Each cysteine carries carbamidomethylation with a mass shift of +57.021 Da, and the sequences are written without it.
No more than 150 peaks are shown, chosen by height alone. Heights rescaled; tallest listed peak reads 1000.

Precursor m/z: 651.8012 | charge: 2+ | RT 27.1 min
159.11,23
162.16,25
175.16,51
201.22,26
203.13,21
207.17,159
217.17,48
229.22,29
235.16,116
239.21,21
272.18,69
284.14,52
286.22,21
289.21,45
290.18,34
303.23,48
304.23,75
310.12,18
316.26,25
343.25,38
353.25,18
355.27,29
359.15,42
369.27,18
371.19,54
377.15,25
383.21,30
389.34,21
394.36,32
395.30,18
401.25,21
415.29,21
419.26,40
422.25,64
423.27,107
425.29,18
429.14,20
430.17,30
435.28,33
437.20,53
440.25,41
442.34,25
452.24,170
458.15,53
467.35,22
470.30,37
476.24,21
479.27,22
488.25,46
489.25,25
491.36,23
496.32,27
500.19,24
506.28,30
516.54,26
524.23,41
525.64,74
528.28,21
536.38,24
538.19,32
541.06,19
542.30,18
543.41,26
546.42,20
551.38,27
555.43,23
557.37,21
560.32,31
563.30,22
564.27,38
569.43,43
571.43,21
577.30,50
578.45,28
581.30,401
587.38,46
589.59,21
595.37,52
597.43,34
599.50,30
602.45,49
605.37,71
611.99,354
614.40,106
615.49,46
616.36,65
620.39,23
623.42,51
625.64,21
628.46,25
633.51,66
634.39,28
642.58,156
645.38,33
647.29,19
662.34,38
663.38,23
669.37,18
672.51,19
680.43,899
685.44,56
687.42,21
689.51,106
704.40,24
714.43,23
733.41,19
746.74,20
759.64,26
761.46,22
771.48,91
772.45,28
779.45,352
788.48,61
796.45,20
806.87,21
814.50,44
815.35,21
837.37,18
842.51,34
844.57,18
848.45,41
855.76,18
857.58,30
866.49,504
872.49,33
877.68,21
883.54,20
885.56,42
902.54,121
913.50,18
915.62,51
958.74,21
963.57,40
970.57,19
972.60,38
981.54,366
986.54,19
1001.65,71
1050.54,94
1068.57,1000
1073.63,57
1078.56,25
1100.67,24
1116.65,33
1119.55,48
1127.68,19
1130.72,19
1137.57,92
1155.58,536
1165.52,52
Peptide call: FSSDSVVEYNR
Confidence: 0.99
PTMs: none
Molecular formula: C56H83N15O21
Mass error: -0.7 ppm
Cleavages seen: 10 of 10
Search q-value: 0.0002
Neutral mass: 1301.588 Da
Stretches of unproven order: none
Peaks accounted for: {"175.16": "y1", "289.21": "y2", "452.24": "y3", "581.30": "y4", "680.43": "y5", "779.45": "y6", "866.49": "y7", "981.54": "y8", "1068.57": "y9", "1155.58": "y10", "235.16": "b2", "437.20": "b4", "524.23": "b5", "272.18": "y2-NH3", "435.28": "y3-NH3", "563.30": "y4-H2O", "564.27": "y4-NH3", "662.34": "y5-H2O", "761.46": "y6-H2O", "848.45": "y7-H2O", "1050.54": "y9-H2O", "1137.57": "y10-H2O", "217.17": "b2-H2O", "304.23": "b3-H2O", "419.26": "b4-H2O", "506.28": "b5-H2O", "605.37": "b6-H2O", "704.40": "b7-H2O", "207.17": "a2", "642.58": "p-H2O^2+"}

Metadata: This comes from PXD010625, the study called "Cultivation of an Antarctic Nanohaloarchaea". Sample conditions: run type: fraction series; organism: Candidatus Nanohaloarchaeum antarcticus with Halorubrum lacusprofundi (enrichment co-culture); material: cells (whole cell protein extract); extract: SDS-PAGE gel slice, in-gel trypsin digest; fraction: gel slice 95-175 kDa. The peptides come from proteins digested with trypsin. MS instrument: Orbitrap Fusion Lumos. The fragment scans are low resolution (about ±0.5 m/z).